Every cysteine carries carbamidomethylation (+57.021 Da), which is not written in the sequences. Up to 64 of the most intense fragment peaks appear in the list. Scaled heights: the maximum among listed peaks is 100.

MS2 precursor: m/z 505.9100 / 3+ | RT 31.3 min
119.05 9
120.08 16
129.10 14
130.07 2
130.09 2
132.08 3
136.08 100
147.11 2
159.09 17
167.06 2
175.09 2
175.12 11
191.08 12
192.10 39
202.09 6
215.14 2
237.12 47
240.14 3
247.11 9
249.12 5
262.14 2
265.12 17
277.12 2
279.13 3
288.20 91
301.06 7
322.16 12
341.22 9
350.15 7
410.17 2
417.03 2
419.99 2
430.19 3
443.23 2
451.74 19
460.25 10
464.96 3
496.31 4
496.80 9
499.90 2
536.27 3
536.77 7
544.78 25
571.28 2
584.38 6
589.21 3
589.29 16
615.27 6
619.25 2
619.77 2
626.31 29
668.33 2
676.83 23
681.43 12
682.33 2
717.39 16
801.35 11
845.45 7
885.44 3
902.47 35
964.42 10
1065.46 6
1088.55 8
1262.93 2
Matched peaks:
136.08 immonium Y
159.09 immonium W
175.12 y1
237.12 a2
247.11 b2-H2O
265.12 b2
288.20 y2
322.16 YW-CO internal
350.15 YW internal
410.17 b3-H2O
430.19 KEGD internal
443.23 y4-NH3
451.74 y8++
460.25 y4
536.27 y9-NH3++
544.78 y9++
571.28 y5-H2O
589.29 y5
626.31 y10++
668.33 y11-NH3++
676.83 y11++
717.39 y6
845.45 y7
885.44 y8-NH3
902.47 y8
1088.55 y9
Proposed sequence: YTYWGQKEGDLR
Reliability: 90%
Chemical formula: C69H98N18O21 | Calculated mass: 1514.7154 Da | Precursor mass error: -4.8 ppm | Share of listed intensity explained: 69% | Protein match: Testis-expressed protein 13A (TEX13A, Q9BXU3) | Organism: Homo sapiens | Residues the ladder does not order: G9-D10

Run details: This sample is of Homo sapiens origin. The proteins had been digested by trypsin. The fragmentation method was HCD.